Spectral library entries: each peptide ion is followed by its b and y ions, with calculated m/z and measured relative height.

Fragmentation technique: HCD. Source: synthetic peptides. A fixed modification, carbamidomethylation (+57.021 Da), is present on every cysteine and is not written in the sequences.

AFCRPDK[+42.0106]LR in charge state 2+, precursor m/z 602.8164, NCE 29
175.119 57 y1
219.113 16 b2
379.143 6 b3
413.748 6 y6²⁺
458.309 94 y3
493.764 5 y7²⁺
535.245 23 b4
670.388 75 y5
747.324 100 b6
917.430 25 b7
1030.514 33 b8

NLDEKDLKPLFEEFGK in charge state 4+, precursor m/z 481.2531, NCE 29
147.113 31 y1
176.105 6 y3²⁺
204.134 78 y2
228.134 26 b2
305.148 2 y5²⁺
343.161 10 b3
351.203 100 y3
358.167 4 b6²⁺
378.682 8 y6²⁺
480.245 98 y4
483.750 52 y8²⁺
527.282 19 b9²⁺
547.798 14 y9²⁺
565.626 86 y14³⁺
583.824 4 b10²⁺
603.321 50 y15³⁺
604.340 22 y10²⁺
609.288 85 y5
657.359 2 b11²⁺
661.853 30 y11²⁺
715.326 5 b6
725.901 12 y12²⁺
756.356 44 y6
790.422 5 y13²⁺
828.410 6 b7
847.935 6 y14²⁺
869.440 10 y7
966.493 50 y8

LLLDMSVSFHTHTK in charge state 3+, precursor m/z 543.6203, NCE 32
147.113 14 y1
227.175 100 b2
248.160 18 y2
385.219 21 y3
478.751 14 y8²⁺
486.267 16 y4
522.267 30 y9²⁺
587.787 61 y10²⁺
623.326 29 y5
645.301 52 y11²⁺
701.843 80 y12²⁺
758.385 28 y13²⁺
770.394 36 y6
857.426 95 y7
956.495 19 y8
1043.527 41 y9
1174.567 12 y10
1289.594 18 y11

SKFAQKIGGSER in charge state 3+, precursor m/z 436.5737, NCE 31
175.119 12 y1
216.134 21 b2
304.162 4 y2
309.664 1 y6²⁺
363.203 7 b3
373.711 8 y7²⁺
391.194 1 y3
434.240 3 b4
437.741 8 y8²⁺
448.215 10 y4
473.259 21 y9²⁺
505.237 100 y5
546.793 62 y10²⁺
562.298 5 b5
610.841 1 y11²⁺
618.321 47 y6
690.393 7 b6
746.416 19 y7
874.474 5 y8

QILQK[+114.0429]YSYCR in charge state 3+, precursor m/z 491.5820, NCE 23
175.119 3 y1
242.150 16 b2
249.610 2 y3²⁺
293.126 7 y4²⁺
335.150 11 y2
363.219 3 b5²⁺
374.658 8 y5²⁺
444.751 3 b6²⁺
483.293 6 b4
488.267 2 b7²⁺
495.727 43 y6²⁺
498.213 44 y3
559.756 15 y7²⁺
585.245 100 y4
616.298 40 y8²⁺
672.840 4 y9²⁺
725.430 2 b5
748.308 39 y5
990.446 5 y6

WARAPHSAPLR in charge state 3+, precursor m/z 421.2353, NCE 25
175.119 12 y1
193.132 3 y3²⁺
243.135 2 b4²⁺
258.124 1 b2
288.203 5 y2
291.661 7 b5²⁺
340.696 2 y6²⁺
360.190 64 b6²⁺
385.256 41 y3
389.222 2 y7²⁺
403.706 33 b7²⁺
414.225 2 b3
439.225 16 b8²⁺
456.293 29 y4
485.262 7 b4
487.751 2 b9²⁺
502.791 9 y9²⁺
538.310 39 y10²⁺
543.325 100 y5
582.315 4 b5
680.384 6 y6
719.374 4 b6
877.443 2 b8

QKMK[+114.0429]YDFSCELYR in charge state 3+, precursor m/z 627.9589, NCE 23
175.119 13 y1
338.182 24 y2
370.673 23 y5²⁺
388.201 11 b3
397.205 5 b5²⁺
414.189 25 y6²⁺
451.266 28 y3
454.718 12 b6²⁺
487.724 31 y7²⁺
528.253 8 b7²⁺
545.237 8 y8²⁺
571.769 19 b8²⁺
580.309 48 y4
626.769 9 y9²⁺
651.784 5 b9²⁺
716.305 6 b10²⁺
740.340 86 y5
747.838 12 y10²⁺
772.847 12 b11²⁺
813.358 40 y11²⁺
827.372 100 y6
854.379 5 b12²⁺
877.405 6 y12²⁺
908.429 7 b6
974.440 31 y7
1055.498 8 b7
1089.467 19 y8
1252.530 7 y9

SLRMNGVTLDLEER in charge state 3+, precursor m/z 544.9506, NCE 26
175.119 4 y1
201.123 6 b2
304.162 9 y2
330.168 11 b6²⁺
331.161 2 y5²⁺
379.703 3 b7²⁺
387.703 7 y6²⁺
430.226 15 b8²⁺
433.204 17 y3
438.227 8 y7²⁺
486.768 1 b9²⁺
546.288 32 y4
602.308 5 b5
659.329 41 b6
661.315 100 y5
716.864 2 y12²⁺
758.398 51 b7
774.399 35 y6
859.445 26 b8
875.447 66 y7
972.530 2 b9
1087.556 5 b10

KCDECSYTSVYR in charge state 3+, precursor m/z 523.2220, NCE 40
175.119 45 y1
267.105 3 b4²⁺
289.133 7 b2
338.182 34 y2
404.160 19 b3
437.251 30 y3
524.283 83 y4
533.202 17 b4
625.330 100 y5
693.233 8 b5
780.265 16 b6
788.394 16 y6
875.426 6 y7
943.328 2 b7

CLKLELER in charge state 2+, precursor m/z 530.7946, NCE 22
175.119 27 y1
274.122 54 b2
394.237 43 y6²⁺
402.217 15 b3
417.246 16 y3
450.779 15 y7²⁺
515.301 20 b4
546.288 33 y4
644.344 21 b5
659.372 100 y5
787.467 97 y6
886.470 20 b7

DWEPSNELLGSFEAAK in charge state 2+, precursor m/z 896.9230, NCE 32
147.113 13 y1
218.150 13 y2
289.187 20 y3
302.114 97 b2
418.230 13 y4
431.156 16 b3
565.298 15 y5
652.330 21 y6
681.849 33 y13²⁺
709.352 100 y7
822.436 69 y8
858.326 2 b7
935.520 40 y9
1064.562 15 y10
1178.605 17 y11
1265.637 23 y12
1362.690 87 y13
1491.733 6 y14

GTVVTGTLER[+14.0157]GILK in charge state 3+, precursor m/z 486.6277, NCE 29
147.113 9 y1
159.076 10 b2
258.145 6 b3
260.197 6 y2
357.213 2 b4
458.261 1 b5
472.300 3 y8²⁺
500.811 27 y9²⁺
551.335 100 y10²⁺
600.419 2 y5
600.869 96 y11²⁺
650.403 41 y12²⁺
729.462 3 y6
1000.615 7 y9
1101.663 7 y10

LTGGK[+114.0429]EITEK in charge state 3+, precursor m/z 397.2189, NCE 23
147.113 8 y1
189.105 2 y3²⁺
215.139 30 b2
276.155 5 y2
286.164 2 b5²⁺
377.203 32 y3
431.237 24 y6²⁺
459.748 41 y7²⁺
488.259 93 y8²⁺
490.287 15 y4
538.783 100 y9²⁺
571.320 2 b5
619.330 18 y5
700.362 8 b6
861.468 5 y6
918.489 3 y7

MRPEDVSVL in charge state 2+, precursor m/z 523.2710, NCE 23
132.102 43 y1
231.170 26 y2
288.149 6 b2
318.202 5 y3
364.673 7 b6²⁺
408.189 25 b7²⁺
457.724 30 b8²⁺
514.244 13 b4
629.271 9 b5
728.340 30 b6
758.393 6 y7
815.372 100 b7
914.440 85 b8